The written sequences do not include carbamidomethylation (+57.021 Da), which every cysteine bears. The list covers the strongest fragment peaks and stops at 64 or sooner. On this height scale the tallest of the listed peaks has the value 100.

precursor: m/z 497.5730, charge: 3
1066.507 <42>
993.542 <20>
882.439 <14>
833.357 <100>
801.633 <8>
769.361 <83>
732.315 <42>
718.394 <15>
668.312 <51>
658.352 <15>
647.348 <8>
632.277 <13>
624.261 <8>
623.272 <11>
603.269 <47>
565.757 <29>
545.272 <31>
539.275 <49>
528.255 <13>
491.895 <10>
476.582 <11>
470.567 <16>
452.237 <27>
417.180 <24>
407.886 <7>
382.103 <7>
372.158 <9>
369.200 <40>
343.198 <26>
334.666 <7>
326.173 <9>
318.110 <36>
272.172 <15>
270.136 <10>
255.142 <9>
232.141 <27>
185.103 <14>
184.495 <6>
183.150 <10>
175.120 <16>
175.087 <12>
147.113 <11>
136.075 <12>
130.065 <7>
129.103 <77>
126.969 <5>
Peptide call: KVDW(ox)LTESM(ox)HGR
Probability correct: 90%
Also possible: n/a
Modifications: oxidation on W4 and oxidation on M9; Molecular formula: C63H99N19O21S; Precursor mass error: -0.8 ppm; Matched intensity: 63%; Precursor neutral mass: 1489.697 Da; Residues whose order the peaks leave open: K1-V2, S8-M9
Interpreted peaks: 175.120 -> y(1)+, 232.141 -> y(2)+, 369.200 -> y(3)+, 185.103 -> y(3)++, 603.269 -> y(5)+, 732.315 -> y(6)+, 833.357 -> y(7)+, 417.180 -> y(7)++, 632.277 -> y(10)++, 343.198 -> b(3)+, 545.272 -> b(4)+, 658.352 -> b(5)+, 452.237 -> y(4)-CH4SO+, 668.312 -> y(6)-CH4SO+, 769.361 -> y(7)-CH4SO+, 882.439 -> y(8)-CH4SO+, 565.757 -> y(9)-H2O++, 623.272 -> y(10)-H2O++, 326.173 -> b(3)-NH3+, 491.895 -> parent-NH3+++, 318.110 -> int(DW(ox))

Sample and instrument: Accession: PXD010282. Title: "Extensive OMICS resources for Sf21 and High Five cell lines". The study's record names Spodoptera frugiperda and Trichoplusia ni. Sample details: strain: High Five; material: cells; extract: tryptic peptides, high pH reversed-phase prefractionated; method: MaxQuant Andromeda peak list, HCD FTMS. The digesting enzyme was trypsin. Fragment m/z values are singly charged equivalents where a charge could be assigned, and as recorded otherwise.